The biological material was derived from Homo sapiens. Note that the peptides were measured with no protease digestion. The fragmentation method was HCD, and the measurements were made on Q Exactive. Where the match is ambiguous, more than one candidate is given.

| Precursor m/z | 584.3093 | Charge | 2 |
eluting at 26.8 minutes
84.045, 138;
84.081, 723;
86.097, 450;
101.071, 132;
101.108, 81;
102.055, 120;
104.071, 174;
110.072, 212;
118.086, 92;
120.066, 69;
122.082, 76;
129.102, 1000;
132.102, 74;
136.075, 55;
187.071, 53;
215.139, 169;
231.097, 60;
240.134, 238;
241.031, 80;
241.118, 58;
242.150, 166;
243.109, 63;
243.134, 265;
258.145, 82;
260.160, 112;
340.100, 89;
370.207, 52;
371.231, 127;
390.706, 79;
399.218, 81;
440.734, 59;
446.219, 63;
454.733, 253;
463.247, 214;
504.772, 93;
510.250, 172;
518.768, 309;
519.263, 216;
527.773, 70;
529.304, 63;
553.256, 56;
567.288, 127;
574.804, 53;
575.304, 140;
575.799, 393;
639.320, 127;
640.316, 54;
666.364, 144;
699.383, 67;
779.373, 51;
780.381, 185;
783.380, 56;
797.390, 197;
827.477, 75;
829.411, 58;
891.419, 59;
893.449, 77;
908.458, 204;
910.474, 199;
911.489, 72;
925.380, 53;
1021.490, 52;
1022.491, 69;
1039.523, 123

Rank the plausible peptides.
  KEISAHNQQL, 0.99

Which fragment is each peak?
| m/z | ion |
|---|---|
| 132.102 | y1 |
| 260.160 | y2 |
| 639.320 | y5 |
| 797.390 | y7 |
| 910.474 | y8 |
| 1039.523 | y9 |
| 258.145 | b2 |
| 371.231 | b3 |
| 529.304 | b5 |
| 666.364 | b6 |
| 390.706 | b7++ |
| 908.458 | b8 |
| 454.733 | b8++ |
| 518.768 | b9++ |
| 242.150 | y2-H2O |
| 243.134 | y2-NH3 |
| 370.207 | y3-H2O |
| 779.373 | y7-H2O |
| 893.449 | y8-NH3 |
| 1022.491 | y9-NH3 |
| 240.134 | b2-H2O |
| 241.118 | b2-NH3 |
| 446.219 | b8-NH3++ |
| 510.250 | b9-NH3++ |
| 101.108 | a1 |
| 575.304 | p-H2O++ |
| 575.799 | p-NH3++ |
| 243.109 | internal-NQ |
| 84.045 | immonium E-H2O |
| 84.081 | immonium K-NH3 |
| 86.097 | immonium L/I |
| 101.071 | immonium Q |
| 102.055 | immonium E |
| 110.072 | immonium H |